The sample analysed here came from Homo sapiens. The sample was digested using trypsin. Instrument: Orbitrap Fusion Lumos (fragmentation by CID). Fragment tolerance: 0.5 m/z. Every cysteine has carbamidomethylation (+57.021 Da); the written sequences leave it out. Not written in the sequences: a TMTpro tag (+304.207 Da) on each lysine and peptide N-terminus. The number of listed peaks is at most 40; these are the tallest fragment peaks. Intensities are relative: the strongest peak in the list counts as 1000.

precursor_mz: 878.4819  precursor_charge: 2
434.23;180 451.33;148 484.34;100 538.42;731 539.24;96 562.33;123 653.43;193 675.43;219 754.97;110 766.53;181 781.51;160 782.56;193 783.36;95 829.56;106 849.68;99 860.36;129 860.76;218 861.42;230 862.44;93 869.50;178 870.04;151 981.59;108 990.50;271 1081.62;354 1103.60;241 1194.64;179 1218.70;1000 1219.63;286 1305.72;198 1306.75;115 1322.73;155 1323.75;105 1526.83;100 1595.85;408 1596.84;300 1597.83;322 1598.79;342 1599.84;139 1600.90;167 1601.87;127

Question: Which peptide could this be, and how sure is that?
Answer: EQLGEEIDSK
P(correct): 0.99

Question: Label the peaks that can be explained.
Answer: 434.23: b(1), 451.33: y(1), 538.42: y(2), 539.24: y(2) isotope, 562.33: b(2), 653.43: y(3), 675.43: b(3), 766.53: y(4), 861.42: b(5), 862.44: b(5) isotope, 869.50: precursor-H2O++, 990.50: b(6), 1081.62: y(7), 1103.60: b(7), 1194.64: y(8), 1218.70: b(8), 1219.63: b(8) isotope, 1305.72: b(9), 1306.75: b(9) isotope, 1322.73: y(9), 1323.75: y(9) isotope

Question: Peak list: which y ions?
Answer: y1, y2, y3, y4, y7, y8 and y9.

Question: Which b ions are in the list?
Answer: b1, b2, b3, b5, b6, b7, b8 and b9.

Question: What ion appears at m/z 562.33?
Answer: The signal at m/z 562.33 is annotated b(2): the first 2 residues (EQ), charge 1+.

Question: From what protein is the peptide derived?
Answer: Nucleolar RNA helicase 2 (DDX21, Q9NR30), residues 659 to 668.